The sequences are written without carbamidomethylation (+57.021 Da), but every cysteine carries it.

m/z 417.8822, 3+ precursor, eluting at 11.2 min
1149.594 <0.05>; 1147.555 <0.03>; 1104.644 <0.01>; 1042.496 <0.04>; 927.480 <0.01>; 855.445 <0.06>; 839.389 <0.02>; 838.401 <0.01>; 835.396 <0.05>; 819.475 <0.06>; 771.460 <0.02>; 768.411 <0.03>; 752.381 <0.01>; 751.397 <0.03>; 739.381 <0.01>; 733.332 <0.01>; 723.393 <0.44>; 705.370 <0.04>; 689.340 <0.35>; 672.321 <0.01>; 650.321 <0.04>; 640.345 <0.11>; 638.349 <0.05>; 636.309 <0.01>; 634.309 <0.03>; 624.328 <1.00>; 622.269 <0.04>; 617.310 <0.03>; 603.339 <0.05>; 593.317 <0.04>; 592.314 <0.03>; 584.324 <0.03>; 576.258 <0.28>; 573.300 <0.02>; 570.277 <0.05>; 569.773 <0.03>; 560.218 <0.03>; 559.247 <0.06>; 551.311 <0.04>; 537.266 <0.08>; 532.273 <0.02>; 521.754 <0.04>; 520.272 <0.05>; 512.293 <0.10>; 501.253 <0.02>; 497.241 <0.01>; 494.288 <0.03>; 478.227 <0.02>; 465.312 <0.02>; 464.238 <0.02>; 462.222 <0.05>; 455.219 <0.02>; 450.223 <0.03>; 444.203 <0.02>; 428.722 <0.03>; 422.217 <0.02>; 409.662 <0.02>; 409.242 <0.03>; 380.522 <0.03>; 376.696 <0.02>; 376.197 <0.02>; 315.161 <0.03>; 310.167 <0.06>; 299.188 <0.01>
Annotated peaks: 512.293 y4+; 640.345 y6+; 768.411 y7+; 855.445 y8+; 569.773 y11++; 494.288 y4-H2O+; 751.397 y7-NH3+; 376.197 y7-NH3++; 838.401 y8-NH3+
Candidate: LPDASQGASHIR
Estimated probability: 90%
Not ruled out: nothing close
Modified residues: none | Monoisotopic mass: 1250.6367 Da | Mass error: -9.6 ppm | Intensity explained: 10% | Bond coverage: 5 of 11 | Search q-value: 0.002 | Neutral mass: 1250.625 Da | Stretches of unproven order: P2-A4, G7-A8, S9-R12

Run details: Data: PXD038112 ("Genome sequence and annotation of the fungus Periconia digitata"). Source organism: Periconia digitata. Sample conditions: strain: Y3 (CNCM I-4278); material: mycelium. The enzyme used for digestion was trypsin. Spectra from timsTOF Pro.